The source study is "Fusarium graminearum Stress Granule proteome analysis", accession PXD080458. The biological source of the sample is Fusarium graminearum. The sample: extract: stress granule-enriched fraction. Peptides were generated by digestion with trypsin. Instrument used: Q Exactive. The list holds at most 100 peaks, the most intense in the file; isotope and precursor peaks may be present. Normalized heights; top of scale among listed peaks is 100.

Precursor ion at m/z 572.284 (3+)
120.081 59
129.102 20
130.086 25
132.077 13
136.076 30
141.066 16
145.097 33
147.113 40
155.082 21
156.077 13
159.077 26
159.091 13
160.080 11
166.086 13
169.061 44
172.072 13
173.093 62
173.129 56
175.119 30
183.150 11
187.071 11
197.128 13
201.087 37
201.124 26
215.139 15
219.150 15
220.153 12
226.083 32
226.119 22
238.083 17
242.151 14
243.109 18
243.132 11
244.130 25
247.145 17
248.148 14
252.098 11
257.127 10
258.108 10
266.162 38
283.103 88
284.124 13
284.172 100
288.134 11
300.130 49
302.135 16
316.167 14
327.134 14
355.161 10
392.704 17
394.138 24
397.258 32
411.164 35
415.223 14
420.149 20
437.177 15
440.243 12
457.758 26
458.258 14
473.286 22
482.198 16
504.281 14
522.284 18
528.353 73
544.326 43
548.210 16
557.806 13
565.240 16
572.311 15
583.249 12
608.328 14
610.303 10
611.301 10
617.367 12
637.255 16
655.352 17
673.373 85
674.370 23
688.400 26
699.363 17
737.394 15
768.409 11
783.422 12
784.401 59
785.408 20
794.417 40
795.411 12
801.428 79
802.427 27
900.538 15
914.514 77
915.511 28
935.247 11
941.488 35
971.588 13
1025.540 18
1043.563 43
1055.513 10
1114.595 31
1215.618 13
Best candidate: EGNQATAELQEFIHK
Certainty: very strong, 99%
Modifications: none
Explained intensity: 57%
Cleavages seen: 11 of 14
Protein match: Uncharacterized protein (FUG_LOCUS477310, A0A2H3FHR2)
Protein positions: 136-150
Protein's organism: Gibberella zeae
Measured neutral mass: 1713.830 Da
Residues the ladder does not order: E1-G2, N3-A5
Fragment matches:
F immonium	120.081
y1-H2O	129.102
y1-NH3	130.086
y1	147.113
a2	159.077
b2-H2O	169.061
internal GN	172.072
b2	187.071
internal AE	201.087
internal LQ	242.151
internal NQ	243.109
internal QE	258.108
y2-H2O	266.162
b3-H2O	283.103
internal TAE-H2O	284.124
y2	284.172
internal GNQ	300.130
internal TAE	302.135
y6-NH3²⁺	392.704
y3	397.258
b4-H2O	411.164
internal TAEL	415.223
y7²⁺	457.758
y7²⁺ 13C	458.258
b5-H2O	482.198
y8²⁺	522.284
y4	544.326
y9²⁺	557.806
b6-H2O	583.249
y10²⁺	608.328
y5-H2O	655.352
y5	673.373
y5 13C	674.370
y12-NH3²⁺	699.363
y6-H2O	783.422
y6-NH3	784.401
y6-NH3 13C	785.408
y6	801.428
y6 13C	802.427
y7	914.514
y7 13C	915.511
y8-H2O	1025.540
y8	1043.563
y9	1114.595
y10	1215.618
Probable second peptide in the scan: TAAVLAITEVR (2+), giving b2 173.093, y1 175.119, b3 244.130, y4 504.281, y5 617.367, y6 688.400, y9 971.588